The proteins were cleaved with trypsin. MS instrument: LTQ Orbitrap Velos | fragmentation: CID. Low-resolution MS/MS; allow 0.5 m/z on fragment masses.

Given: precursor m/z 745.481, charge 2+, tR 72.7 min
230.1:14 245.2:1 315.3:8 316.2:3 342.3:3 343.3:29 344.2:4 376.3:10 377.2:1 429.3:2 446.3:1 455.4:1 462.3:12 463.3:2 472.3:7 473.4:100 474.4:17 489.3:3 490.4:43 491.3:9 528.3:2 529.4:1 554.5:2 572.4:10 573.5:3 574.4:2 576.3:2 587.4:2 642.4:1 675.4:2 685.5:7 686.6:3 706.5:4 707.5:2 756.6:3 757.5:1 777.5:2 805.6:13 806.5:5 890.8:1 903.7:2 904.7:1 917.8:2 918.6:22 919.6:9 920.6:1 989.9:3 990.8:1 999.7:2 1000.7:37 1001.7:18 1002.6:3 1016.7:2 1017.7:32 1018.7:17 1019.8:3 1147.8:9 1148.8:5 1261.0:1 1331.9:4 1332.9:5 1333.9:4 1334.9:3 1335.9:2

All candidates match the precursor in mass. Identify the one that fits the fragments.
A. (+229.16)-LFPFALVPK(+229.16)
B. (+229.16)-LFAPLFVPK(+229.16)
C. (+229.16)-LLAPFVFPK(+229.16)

A: (+229.16)-LFPFALVPK(+229.16). Per candidate, the matched b and y ions number 15 for A, 10 for B and 6 for C.

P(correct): 0.99
Fragment assignments: {"473.4": "y2", "490.4": "b2", "1000.7": "y7", "1017.7": "b7", "343.3": "b1", "918.6": "b6", "1001.7": "y7 isotope", "1018.7": "b7 isotope", "474.4": "y2 isotope", "805.6": "b5", "462.3": "a2", "376.3": "y1", "572.4": "y3", "491.3": "b2 isotope", "1147.8": "y8", "919.6": "b6 isotope", "315.3": "a1", "685.5": "y4", "472.3": "b2-H2O", "1148.8": "y8 isotope", "806.5": "b5 isotope", "706.5": "a4", "756.6": "y5", "573.5": "y3 isotope", "686.6": "y4 isotope", "999.7": "b7-H2O", "777.5": "a5", "903.7": "y6", "587.4": "b3", "554.5": "y3-H2O", "757.5": "y5 isotope", "904.7": "y6 isotope", "377.2": "y1 isotope"}